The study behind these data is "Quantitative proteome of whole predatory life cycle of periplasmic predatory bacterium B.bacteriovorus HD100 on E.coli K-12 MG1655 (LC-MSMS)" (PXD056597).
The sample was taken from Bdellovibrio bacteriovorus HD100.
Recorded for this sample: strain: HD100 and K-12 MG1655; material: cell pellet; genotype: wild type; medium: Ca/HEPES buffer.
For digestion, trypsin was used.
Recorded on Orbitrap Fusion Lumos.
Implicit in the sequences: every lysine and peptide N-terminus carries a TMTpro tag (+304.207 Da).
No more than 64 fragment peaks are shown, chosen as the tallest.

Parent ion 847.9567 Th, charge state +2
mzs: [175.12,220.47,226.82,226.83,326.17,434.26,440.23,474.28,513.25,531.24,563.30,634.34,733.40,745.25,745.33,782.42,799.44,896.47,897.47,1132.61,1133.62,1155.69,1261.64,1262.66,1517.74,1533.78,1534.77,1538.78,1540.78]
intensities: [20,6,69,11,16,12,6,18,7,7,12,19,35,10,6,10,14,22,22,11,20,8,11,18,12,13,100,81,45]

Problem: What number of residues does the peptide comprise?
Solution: The peptide has 11 residues.

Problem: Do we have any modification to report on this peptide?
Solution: Modifications to report: none.

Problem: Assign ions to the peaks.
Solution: 175.12 -> y1 +R, 474.28 -> y3 +WL, 799.44 -> y6 +PVE, 1132.61 -> y9 +AVY, 1261.64 -> y10 +E, 434.26 -> b1 +E, 563.30 -> b2 +E, 634.34 -> b3 +A, 733.40 -> b4 +V, 896.47 -> b5 +Y, 782.42 -> y6-NH3, 326.17 -> int(PVE), 897.47 -> b5 M+1

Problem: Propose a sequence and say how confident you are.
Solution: EEAVYPVEWLR
Conf.: almost certain
Also possible: none found

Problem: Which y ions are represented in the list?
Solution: y1, y3, y6, y9 and y10.

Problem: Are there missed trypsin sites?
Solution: No site was missed.